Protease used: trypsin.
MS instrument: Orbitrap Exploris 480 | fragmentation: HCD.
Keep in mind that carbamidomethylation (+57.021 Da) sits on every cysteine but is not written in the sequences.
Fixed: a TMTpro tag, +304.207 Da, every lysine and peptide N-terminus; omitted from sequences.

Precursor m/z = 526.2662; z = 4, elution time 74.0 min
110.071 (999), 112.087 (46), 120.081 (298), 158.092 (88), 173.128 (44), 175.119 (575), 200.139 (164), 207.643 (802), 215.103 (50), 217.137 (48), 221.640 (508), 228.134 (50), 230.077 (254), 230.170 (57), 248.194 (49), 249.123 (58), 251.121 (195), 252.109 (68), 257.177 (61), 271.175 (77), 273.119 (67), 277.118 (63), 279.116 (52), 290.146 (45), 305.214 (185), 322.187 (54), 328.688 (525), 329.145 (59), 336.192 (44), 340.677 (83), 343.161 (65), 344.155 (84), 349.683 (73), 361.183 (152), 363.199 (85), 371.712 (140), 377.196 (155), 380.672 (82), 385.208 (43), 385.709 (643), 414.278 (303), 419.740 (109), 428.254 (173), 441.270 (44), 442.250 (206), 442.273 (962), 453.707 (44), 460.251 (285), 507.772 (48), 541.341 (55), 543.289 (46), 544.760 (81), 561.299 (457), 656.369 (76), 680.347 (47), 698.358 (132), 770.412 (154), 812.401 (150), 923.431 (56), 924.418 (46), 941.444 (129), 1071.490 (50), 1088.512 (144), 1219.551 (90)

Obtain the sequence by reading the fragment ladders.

Precursor m/z 526.2662, charge 4+, neutral mass 2101.036 Da.

y series, reading in from the C-terminus, initial value water plus a proton (19.018):
y1 175.119: +156.101 = R
y2 290.146: +115.027 = D
y3 361.183: +71.037 = A
y4 460.251: +99.068 = V
y5 561.299: +101.048 = T
y6 698.358: +137.059 = H
y7 812.401: +114.043 = N
y8 941.444: +129.043 = E
y9 1088.512: +147.068 = F
y10 1219.551: +131.039 = M
From: last y ion; to: whole peptide (MH+); difference: 882.49 = a stretch of undetermined residues

In the b series, reading runs from the N-terminus and begins at a proton (1.007):
b1 442.273: +441.266 = H with the terminal +304.21
b2 541.341: +99.068 = V
b3 656.369: +115.028 = D
b4 770.412: +114.043 = N

From b 770.412, y 1219.551 and the neutral mass: 113.09 = L/I

Peptide match HVDNIMFENHTVADR; calc. mass 2101.034 Da. Telling L from I takes more than these masses.

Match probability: 99%
Assigned peaks:
110.071 imm. H
442.273 b1
385.709 b4²⁺
175.119 y1
328.688 b3²⁺
221.640 b1²⁺
561.299 y5
414.278 a1
120.081 imm. F
460.251 y4
230.077 int. DN
442.250 b5²⁺
251.121 int. MF-CO
305.214 intact tag
200.139 int. NI-CO
377.196 b4-NH3²⁺
770.412 b4
361.183 y3
812.401 y7
1088.512 y9
698.358 y6
941.444 y8
1219.551 y10
158.092 y1-NH3
344.155 y3-NH3
340.677 y6-H2O²⁺
544.760 y9²⁺
271.175 b2²⁺
656.369 b3
349.683 y6²⁺
252.109 int. NH
273.119 y2-NH3
343.161 int. DNI
277.118 int. FE
329.145 int. VDN
249.123 int. FE-CO
923.431 y8-H2O
541.341 b2
279.116 int. MF
215.103 int. VD
228.134 int. NI
1071.490 y9-NH3
507.772 b6²⁺
680.347 y6-H2O
543.289 y5-H2O
924.418 y8-NH3
112.087 imm. R-NH3
290.146 y2